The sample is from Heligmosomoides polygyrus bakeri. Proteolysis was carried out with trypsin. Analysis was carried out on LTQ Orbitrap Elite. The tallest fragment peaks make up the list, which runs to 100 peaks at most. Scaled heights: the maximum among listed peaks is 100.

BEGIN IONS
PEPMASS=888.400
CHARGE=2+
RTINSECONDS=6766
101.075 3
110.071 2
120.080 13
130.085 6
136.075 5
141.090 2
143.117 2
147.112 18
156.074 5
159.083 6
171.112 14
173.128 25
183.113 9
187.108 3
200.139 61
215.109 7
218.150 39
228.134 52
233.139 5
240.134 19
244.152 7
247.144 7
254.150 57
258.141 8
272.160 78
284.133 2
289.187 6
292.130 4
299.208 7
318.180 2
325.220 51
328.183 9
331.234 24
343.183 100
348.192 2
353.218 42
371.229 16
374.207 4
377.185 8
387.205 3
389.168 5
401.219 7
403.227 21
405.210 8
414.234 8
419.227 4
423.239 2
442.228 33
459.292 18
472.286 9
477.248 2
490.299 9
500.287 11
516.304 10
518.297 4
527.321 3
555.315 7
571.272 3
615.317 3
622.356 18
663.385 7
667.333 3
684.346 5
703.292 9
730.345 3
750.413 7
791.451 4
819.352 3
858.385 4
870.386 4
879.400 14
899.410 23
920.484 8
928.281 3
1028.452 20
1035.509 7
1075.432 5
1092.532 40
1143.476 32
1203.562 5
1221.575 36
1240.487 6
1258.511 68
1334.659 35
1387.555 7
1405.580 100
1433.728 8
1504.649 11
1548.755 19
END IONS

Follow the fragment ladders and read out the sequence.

Precursor: m/z 888.400; charge: 2+; neutral mass: 1774.785 Da.

y series, read from the C-terminus, starting from water plus a proton (19.018):
y1 147.112: +128.094 = K
y2 218.150: +71.038 = A
y3 331.234: +113.084 = L/I
y4 459.292: +128.058 = Q
y5 622.356: +163.064 = Y
y6 750.413: +128.057 = Q
y7 899.410: +148.997 = C(+45.99)
y8 1028.452: +129.042 = E
y9 1143.476: +115.024 = D
y10 1258.511: +115.035 = a mass that would fit D
y11 1405.580: +147.069 = F
y12 1504.649: +99.069 = V
Spacing between the final y ion and MH+: 271.14 = a gap, perhaps D + R

Take a proton (1.007) as the start and read the b series from the N-terminus:
b2 171.112: +170.105 = a gap, perhaps A + V, or G + L/I
b3 272.160: +101.048 = T
b4 371.229: +99.069 = V
b5 518.297: +147.068 = F

These steps get as far as [170.105 Da]TVF[115.035 Da]DEC[Methylthio]QYQLAK, leaving the gaps open. L is written for L/I.

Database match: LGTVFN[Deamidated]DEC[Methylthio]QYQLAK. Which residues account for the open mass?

170.105 = LG (calculated 170.106)
115.035 = N[Deamidated] (calculated 115.027)
The whole peptide comes to 1774.791 Da, against 1774.785 measured.

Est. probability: 99%
Peaks accounted for: 147.112 (y1), 218.150 (y2), 331.234 (y3), 459.292 (y4), 622.356 (y5), 750.413 (y6), 899.410 (y7), 1028.452 (y8), 1143.476 (y9), 1258.511 (y10), 1405.580 (y11), 703.292 (y11^2+), 1504.649 (y12), 171.112 (b2), 272.160 (b3), 371.229 (b4), 518.297 (b5), 130.085 (y1-NH3), 200.139 (y2-H2O), 1240.487 (y10-H2O), 1387.555 (y11-H2O), 254.150 (b3-H2O), 353.218 (b4-H2O), 500.287 (b5-H2O), 615.317 (b6-H2O), 730.345 (b7-H2O), 143.117 (a2), 490.299 (a5), 879.400 (parent-H2O^2+), 247.144 (internal VF), 292.130 (internal QY), 348.192 (internal TVF), 120.080 (imm F), 136.075 (imm Y)